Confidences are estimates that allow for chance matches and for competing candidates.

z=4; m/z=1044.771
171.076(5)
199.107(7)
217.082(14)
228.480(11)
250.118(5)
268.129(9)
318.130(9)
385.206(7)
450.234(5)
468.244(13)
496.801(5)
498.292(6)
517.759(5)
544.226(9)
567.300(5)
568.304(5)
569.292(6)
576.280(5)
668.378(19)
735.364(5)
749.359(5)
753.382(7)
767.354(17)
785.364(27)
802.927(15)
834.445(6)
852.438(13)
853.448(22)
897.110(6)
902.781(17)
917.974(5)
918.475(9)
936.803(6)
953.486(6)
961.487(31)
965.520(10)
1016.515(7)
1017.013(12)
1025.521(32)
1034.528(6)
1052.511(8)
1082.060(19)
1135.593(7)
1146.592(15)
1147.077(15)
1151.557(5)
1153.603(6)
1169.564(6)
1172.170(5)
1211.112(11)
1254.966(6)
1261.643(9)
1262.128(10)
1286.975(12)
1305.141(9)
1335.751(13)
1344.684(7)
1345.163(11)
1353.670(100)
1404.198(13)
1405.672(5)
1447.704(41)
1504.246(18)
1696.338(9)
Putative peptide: TDTPPSSVPTSVISTPSTEEIQSETPGDAQGSPPELKRPR
Posterior probability: 90%
Mods: none
Elemental formula: C176H287N49O68
Bond coverage: 19 of 39
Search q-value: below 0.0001
Measured neutral mass: 4175.055 Da
Order not fixed by the main ion series: T1-D2, P4-V8, P9-V12, P26-D28, A29-S32, P33-R40
Ions assigned:
internal-TP: 199.107
b2: 217.082
b3: 318.130
internal-SVPT: 385.206
internal-PPSSV: 468.244
y8^2+: 496.801
internal-PTSVI: 498.292
internal-PSTEE: 544.226
internal-PSSVPT: 569.292
y12^2+: 668.378
b8-18: 767.354
b8: 785.364
y15^2+: 802.927
y16^2+: 853.448
y25^3+: 902.781
y17^2+: 917.974
y17^2+ M+1: 918.475
y18^2+: 961.487
y19-18^2+: 1016.515
y19-17^2+: 1017.013
y19^2+: 1025.521
y20^2+: 1082.060
y21^2+: 1146.592
b12-18: 1151.557
b12: 1169.564
y22^2+: 1211.112
y23^2+: 1261.643
y37^3+: 1286.975
y24^2+: 1305.141
y12: 1335.751
y25-18^2+: 1344.684
y25-17^2+: 1345.163
y25^2+: 1353.670
y26^2+: 1404.198
y27^2+: 1447.704
y28^2+: 1504.246
y32^2+: 1696.338

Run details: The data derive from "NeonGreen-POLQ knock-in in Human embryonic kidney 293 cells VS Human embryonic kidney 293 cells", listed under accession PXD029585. The sample under study is from Homo sapiens. Sample conditions: strain: HEK-293T; material: nuclear extract; extract: mNeonGreen-Trap immunoprecipitation. Peptides were generated by digestion with trypsin. MS2 spectra: HCD, acquired on Orbitrap Exploris 480.